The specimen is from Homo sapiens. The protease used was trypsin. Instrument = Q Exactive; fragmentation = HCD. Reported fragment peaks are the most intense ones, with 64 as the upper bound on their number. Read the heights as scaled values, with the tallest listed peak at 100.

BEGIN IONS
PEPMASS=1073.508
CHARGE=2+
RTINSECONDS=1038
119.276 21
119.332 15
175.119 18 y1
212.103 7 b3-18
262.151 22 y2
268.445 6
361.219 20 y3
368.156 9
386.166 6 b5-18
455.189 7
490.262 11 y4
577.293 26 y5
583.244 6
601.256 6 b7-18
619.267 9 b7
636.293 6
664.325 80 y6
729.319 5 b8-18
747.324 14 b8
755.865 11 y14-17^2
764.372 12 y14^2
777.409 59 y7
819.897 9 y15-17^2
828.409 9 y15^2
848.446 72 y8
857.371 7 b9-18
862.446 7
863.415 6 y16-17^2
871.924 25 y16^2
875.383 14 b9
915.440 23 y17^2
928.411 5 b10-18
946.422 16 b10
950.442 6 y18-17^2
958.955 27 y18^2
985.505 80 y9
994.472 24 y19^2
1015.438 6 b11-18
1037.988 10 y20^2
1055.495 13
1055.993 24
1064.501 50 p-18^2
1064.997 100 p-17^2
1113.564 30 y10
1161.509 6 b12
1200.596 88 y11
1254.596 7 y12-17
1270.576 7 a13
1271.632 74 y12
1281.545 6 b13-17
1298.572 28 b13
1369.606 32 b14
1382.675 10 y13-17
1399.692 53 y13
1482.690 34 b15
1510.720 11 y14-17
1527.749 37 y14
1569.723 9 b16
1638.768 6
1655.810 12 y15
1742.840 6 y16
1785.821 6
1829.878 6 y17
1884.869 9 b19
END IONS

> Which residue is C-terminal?
R, arginine.

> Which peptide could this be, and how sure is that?
ASASSSQQQASQHALSSEVSR - confident

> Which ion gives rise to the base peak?
The m/z 1064.997 peak is p-17^2, meaning the whole peptide after loss of ammonia.

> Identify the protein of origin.
Myomesin-1 (MYOM1, P52179), residues 64 to 84.

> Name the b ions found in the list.
b7, b8, b9, b10, b12, b13, b14, b15, b16 and b19.